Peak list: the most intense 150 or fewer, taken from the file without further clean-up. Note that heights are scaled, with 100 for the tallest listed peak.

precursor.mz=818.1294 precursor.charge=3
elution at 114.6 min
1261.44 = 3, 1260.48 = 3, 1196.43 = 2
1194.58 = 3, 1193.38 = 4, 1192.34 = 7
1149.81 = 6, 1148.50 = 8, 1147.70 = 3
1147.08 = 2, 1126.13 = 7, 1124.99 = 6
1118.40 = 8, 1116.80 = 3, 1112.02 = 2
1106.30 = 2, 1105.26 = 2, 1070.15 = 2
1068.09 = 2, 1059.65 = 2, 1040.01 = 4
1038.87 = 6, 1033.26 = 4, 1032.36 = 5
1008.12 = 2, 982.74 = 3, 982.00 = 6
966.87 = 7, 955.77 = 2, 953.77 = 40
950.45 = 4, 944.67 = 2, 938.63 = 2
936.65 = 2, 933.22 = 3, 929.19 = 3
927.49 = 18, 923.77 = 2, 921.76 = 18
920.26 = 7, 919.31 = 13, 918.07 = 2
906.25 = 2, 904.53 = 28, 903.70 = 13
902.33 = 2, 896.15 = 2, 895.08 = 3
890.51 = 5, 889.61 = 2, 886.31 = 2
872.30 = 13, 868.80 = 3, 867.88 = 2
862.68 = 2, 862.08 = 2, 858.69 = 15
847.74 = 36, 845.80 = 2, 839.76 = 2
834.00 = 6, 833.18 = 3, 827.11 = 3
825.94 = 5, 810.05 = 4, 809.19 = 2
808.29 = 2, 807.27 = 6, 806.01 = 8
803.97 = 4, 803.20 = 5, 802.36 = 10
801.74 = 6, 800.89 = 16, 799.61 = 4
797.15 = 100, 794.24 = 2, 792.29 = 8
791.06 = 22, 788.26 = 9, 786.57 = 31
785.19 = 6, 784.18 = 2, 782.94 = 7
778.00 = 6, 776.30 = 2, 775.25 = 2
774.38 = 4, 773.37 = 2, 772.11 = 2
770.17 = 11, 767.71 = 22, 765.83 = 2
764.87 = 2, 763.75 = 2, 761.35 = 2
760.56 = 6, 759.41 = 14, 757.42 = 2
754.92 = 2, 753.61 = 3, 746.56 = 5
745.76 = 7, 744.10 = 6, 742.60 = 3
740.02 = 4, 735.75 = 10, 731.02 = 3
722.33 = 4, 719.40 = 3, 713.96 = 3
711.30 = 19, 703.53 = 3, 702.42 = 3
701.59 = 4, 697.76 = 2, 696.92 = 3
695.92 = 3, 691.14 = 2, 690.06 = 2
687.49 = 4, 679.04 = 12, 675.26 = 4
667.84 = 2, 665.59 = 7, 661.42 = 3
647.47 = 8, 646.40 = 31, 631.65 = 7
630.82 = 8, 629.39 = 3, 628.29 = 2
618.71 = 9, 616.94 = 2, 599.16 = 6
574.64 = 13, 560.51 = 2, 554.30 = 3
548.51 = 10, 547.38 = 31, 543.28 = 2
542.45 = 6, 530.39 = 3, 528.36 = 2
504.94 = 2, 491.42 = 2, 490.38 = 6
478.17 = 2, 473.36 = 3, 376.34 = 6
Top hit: (tmt)-K(tmt)M(ox)LGNEIC(cam)LC(cam)IVGNK(tmt) (prob. 0.99)
PTMs: a TMT 6/10/11-plex tag on the N-terminus, a TMT 6/10/11-plex tag on K1, oxidation on M2, carbamidomethylation on C8, carbamidomethylation on C10 and a TMT 6/10/11-plex tag on K15
Precursor mass error: +1.8 ppm
Matched intensity: 29%
Backbone bonds with an ion: 9 of 14
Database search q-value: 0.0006
From protein: Ras-related protein Rab-21 (RAB21, Q9UL25)
Protein's organism: Homo sapiens
Order not fixed by the main ion series: K1-G4, N5-E6, I7-C8
Ions assigned: 953.77 (b12 2+), 847.74 (b10 2+), 646.40 (y4), 547.38 (y3), 904.53 (b4), 767.71 (b9 2+), 711.30 (b8 2+), 759.41 (y5), 574.64 (b6 2+), 919.31 (y6), 548.51 (y3 iso1), 647.47 (y4 iso1), 920.26 (y6 iso1), 376.34 (y1), 490.38 (y2), 760.56 (y5 iso1), 1147.70 (b6), 491.42 (y2 iso1)

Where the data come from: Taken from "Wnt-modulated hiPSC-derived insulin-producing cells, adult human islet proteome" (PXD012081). The material is from Homo sapiens. The sample: run type: fraction series; material: hiPSC-derived pancreatic endocrine cells and adult pancreatic islets (mixed in TMT pool); extract: basic pH reversed-phase peptide fraction. The proteins were cleaved with trypsin. Acquisition: CID on Orbitrap Fusion. MS2 resolution: low (0.5 m/z tolerance).